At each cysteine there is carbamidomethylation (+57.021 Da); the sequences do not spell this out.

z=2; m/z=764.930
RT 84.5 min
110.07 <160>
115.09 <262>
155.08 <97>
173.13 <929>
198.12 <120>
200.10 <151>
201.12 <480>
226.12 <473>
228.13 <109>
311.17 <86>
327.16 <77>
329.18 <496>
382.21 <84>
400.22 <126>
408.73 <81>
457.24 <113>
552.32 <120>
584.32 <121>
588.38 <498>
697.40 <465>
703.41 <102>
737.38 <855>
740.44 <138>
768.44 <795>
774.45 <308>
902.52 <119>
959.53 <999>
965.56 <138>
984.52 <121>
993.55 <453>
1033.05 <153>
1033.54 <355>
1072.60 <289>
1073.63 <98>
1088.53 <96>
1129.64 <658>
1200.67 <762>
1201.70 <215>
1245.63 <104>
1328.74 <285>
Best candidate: TVQAGLGQADALTRK
Posterior probability: 99%
Other candidates: none
Modifications: none | Formula: C64H113N21O22 | Theoretical neutral mass: 1527.8369 Da | Explained intensity: 53% | Backbone bonds with an ion: 9 of 14 | From protein: tRNA (guanosine(18)-2'-O)-methyltransferase TARBP1 (TARBP1, Q13395) | Protein positions: 268-282 | Organism: Homo sapiens
Fragment matches:
588.38,y(5)
703.41,y(6)
774.45,y(7)
902.52,y(8)
959.53,y(9)
1129.64,y(11)
1200.67,y(12)
1328.74,y(13)
201.12,b(2)
329.18,b(3)
400.22,b(4)
457.24,b(5)
311.17,b(3)-H2O
382.21,b(4)-H2O
552.32,b(6)-H2O
173.13,a(2)
200.10,QA internal
228.13,VQ internal

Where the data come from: The sample was taken from Homo sapiens. Experimental condition: strain: HEK293T; material: cells; method: Q Exactive, data-dependent MS/MS. The protein sample was treated with trypsin for digestion. Fragmentation mode: HCD.